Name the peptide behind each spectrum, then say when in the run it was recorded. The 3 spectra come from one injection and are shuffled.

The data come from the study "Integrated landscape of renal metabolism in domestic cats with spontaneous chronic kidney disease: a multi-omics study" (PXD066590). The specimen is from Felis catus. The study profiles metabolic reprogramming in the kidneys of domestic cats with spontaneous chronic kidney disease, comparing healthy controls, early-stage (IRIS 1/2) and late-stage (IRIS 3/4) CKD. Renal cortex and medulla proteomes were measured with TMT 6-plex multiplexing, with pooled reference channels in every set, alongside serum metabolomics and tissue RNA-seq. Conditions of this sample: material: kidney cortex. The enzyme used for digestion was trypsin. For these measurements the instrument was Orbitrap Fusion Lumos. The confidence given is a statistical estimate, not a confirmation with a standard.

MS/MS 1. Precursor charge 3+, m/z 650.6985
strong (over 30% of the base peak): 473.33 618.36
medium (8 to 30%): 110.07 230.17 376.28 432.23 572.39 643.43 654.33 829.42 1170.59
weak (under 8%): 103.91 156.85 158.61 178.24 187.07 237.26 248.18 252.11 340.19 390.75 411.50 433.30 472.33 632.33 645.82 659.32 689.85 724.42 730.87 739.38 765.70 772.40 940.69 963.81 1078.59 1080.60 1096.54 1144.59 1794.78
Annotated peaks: 376.28 -> y1, 473.33 -> y2, 572.39 -> y3, 643.43 -> y4, 390.75 -> y5²⁺, 659.32 -> b4, 772.40 -> b5, 829.42 -> b6, 1170.59 -> b9, 654.33 -> b10²⁺, 689.85 -> b11²⁺, 739.38 -> b12²⁺, 645.82 -> b10-NH3²⁺, 730.87 -> b12-NH3²⁺, 252.11 -> NH internal, 110.07 -> imm H, 230.17 -> intact tag
Top hit: (tmt)-DANELGINNHAVPK(tmt)
ID confidence: 99%
Eluted at 48.5 min

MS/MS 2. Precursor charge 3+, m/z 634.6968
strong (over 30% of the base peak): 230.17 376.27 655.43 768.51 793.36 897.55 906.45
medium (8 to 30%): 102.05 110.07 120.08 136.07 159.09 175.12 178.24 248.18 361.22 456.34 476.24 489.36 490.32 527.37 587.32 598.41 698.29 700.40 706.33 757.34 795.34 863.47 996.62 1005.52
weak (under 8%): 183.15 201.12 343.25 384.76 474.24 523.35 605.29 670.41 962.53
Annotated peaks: 175.12 -> y1, 361.22 -> y3, 476.24 -> y4, 605.29 -> y5, 706.33 -> y6, 793.36 -> y7, 906.45 -> y8, 1005.52 -> y9, 343.25 -> b1, 456.34 -> b2, 527.37 -> b3, 598.41 -> b4, 655.43 -> b5, 768.51 -> b6, 897.55 -> b7, 996.62 -> b8, 201.12 -> LS internal, 102.05 -> imm E, 230.17 -> intact tag
Top hit: (tmt)-ILAAGIEVLSTEDSVR
ID confidence: 99%
Eluted at 149.3 min

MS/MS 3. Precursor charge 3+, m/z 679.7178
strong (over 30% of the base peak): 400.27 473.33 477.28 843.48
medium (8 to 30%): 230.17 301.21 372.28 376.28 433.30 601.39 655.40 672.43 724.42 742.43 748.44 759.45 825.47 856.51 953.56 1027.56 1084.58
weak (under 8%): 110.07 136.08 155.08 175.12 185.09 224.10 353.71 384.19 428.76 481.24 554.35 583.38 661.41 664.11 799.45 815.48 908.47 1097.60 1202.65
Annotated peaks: 376.28 -> y1, 473.33 -> y2, 601.39 -> y3, 672.43 -> y4, 759.45 -> y5, 856.51 -> y6, 428.76 -> y6²⁺, 953.56 -> y7, 477.28 -> y7²⁺, 301.21 -> b1, 400.27 -> b2, 554.35 -> b4, 655.40 -> b5, 742.43 -> b6, 843.48 -> b7, 1027.56 -> b9, 1084.58 -> b10, 583.38 -> y3-H2O, 724.42 -> b6-H2O, 825.47 -> b7-H2O, 372.28 -> a2, 815.48 -> a7, 155.08 -> PG internal, 185.09 -> PS internal, 384.19 -> PSAQ internal, 481.24 -> PPSAQ internal, 230.17 -> intact tag
Top hit: (tmt)-AVPGTSTPSGPPSAQPK(tmt)
ID confidence: 99%
Eluted at 44.7 min